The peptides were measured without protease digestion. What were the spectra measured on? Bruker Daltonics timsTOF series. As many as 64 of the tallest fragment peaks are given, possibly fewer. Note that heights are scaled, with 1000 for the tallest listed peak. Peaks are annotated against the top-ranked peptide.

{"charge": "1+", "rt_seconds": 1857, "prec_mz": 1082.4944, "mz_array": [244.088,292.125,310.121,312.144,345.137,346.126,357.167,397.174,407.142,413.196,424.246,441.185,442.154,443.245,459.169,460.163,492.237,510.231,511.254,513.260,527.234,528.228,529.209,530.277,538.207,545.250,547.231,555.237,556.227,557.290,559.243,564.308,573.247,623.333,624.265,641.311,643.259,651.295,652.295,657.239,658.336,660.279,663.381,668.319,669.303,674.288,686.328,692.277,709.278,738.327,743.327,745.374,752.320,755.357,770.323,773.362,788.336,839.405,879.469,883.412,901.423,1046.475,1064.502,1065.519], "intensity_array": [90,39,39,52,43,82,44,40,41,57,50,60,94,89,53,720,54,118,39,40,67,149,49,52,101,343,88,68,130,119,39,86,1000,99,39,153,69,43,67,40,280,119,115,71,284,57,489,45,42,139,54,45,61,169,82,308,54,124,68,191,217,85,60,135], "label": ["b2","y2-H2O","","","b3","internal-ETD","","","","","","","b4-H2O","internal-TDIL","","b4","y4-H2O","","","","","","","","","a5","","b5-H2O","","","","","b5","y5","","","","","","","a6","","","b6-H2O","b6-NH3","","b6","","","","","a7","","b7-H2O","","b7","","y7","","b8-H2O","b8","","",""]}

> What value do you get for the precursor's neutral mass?
1081.487 Da. Working: subtract the proton mass 1.00728 from the m/z, then multiply by 1.

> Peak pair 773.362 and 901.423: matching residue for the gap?
Taking the difference yields 128.061, in agreement with glutamine (Q), residue mass 128.059.

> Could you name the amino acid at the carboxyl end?
Tyrosine, i.e. Y.

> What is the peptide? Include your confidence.
NETDILSQY (99%)

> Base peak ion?
m/z: 573.247 | Ion: b5 | Description: the first 5 residues (NETDI), charge 1+

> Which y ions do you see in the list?
y5 and y7.

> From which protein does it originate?
Metastasis-associated protein MTA2 (MTA2, O94776), residues 112 to 120.